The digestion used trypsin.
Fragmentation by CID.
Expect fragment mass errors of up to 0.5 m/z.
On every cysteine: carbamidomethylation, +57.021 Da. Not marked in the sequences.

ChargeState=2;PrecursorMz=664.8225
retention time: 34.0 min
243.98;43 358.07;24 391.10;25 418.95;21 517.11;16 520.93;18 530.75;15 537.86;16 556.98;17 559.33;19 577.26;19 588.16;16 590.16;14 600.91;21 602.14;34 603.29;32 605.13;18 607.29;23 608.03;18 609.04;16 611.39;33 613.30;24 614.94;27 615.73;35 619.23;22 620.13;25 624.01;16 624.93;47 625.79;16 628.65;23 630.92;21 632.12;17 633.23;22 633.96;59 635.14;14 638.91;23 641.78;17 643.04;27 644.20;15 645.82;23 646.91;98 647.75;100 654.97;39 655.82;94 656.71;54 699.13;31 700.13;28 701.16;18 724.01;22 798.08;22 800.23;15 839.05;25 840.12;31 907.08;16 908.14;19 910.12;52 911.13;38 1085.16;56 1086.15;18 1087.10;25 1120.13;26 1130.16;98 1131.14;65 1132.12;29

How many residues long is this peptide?
The peptide is 12 residues long.

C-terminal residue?
K (lysine).

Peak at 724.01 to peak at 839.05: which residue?
The peaks are 115.04 apart, matching aspartate (D) with residue mass 115.03.

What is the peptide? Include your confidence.
VVGYADTYTDPK 0.95

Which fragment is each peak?
- 243.98: y2
- 724.01: y6
- 839.05: y7
- 910.12: y8
- 1130.16: y10
- 418.95: b4
- 605.13: b6
- 1085.16: b10
- 391.10: a4
- 655.82: parent-H2O++
- 911.13: y8 iso1
- 1086.15: b10 iso1
- 1131.14: y10 iso1

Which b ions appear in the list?
b4, b6 and b10.

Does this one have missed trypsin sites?
No missed sites.

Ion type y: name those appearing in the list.
y2, y6, y7, y8 and y10.

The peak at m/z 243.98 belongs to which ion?
m/z 243.98: y2, the last 2 residues (PK), charge 1+.